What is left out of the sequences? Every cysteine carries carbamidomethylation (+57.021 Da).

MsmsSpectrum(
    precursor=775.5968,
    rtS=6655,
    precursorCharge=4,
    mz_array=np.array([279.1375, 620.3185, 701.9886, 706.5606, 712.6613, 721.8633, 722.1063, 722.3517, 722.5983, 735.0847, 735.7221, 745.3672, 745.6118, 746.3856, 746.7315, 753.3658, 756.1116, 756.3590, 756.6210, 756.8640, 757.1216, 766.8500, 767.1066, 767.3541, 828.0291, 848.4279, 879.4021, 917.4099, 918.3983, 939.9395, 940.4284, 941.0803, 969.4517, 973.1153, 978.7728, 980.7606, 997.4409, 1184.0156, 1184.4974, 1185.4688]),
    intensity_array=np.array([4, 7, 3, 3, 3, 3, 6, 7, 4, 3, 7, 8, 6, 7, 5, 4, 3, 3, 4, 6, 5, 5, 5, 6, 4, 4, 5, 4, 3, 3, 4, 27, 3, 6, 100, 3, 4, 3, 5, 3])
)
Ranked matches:
  HACVPVDFEEVHVSSNADEEDIRNAIM(ox) [more likely than not, 65%]
  none of these [less likely, 35%]
Neutral mass: 3098.358 Da
Interpreted peaks:
279.14,y2
620.32,y5
848.43,y7
879.40,b23^3
917.41,b24^3
939.94,b17^2
941.08,b25^3
978.77,b26^3
997.44,b18^2
1184.02,b21^2
1184.50,b10

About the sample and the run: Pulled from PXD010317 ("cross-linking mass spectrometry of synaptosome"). The analysed material came from Mus musculus. The protein sample was treated with trypsin for digestion. Fragmentation was carried out by CID, with LTQ Orbitrap Elite as the instrument.